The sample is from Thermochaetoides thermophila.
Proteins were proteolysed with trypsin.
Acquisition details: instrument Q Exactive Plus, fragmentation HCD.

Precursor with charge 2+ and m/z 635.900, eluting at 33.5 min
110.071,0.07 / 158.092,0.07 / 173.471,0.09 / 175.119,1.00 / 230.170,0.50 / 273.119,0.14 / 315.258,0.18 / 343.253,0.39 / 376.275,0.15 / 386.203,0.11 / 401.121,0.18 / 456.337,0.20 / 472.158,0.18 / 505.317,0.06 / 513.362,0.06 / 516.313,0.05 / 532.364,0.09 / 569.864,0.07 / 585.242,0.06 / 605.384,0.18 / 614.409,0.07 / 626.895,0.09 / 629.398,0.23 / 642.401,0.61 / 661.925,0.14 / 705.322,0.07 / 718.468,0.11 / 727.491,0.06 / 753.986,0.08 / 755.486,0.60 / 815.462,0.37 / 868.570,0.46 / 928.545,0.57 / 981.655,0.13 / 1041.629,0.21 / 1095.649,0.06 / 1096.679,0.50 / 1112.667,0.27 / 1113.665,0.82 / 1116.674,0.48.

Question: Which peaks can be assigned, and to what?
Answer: 158.092 y1-NH3, 175.119 y1, 230.170 tag ion, 273.119 y2-NH3, 315.258 a1, 343.253 b1, 386.203 y3-NH3, 456.337 b2, 513.362 b3, 516.313 y4, 614.409 a4, 626.895 precursor-H2O^2+, 629.398 y5, 642.401 b4, 727.491 a5, 755.486 b5, 815.462 y7, 868.570 b6, 928.545 y8, 981.655 b7, 1096.679 b8

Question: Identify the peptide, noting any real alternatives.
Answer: [TMT6plex]-LLGEILLDR (very high, 99%)

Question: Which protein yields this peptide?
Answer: Conidiophore development protein hymA (CTHT_0007370, G0RYP0, Chaetomium thermophilum), residues 273 to 281.

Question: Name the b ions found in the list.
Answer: b1, b2, b3, b4, b5, b6, b7 and b8.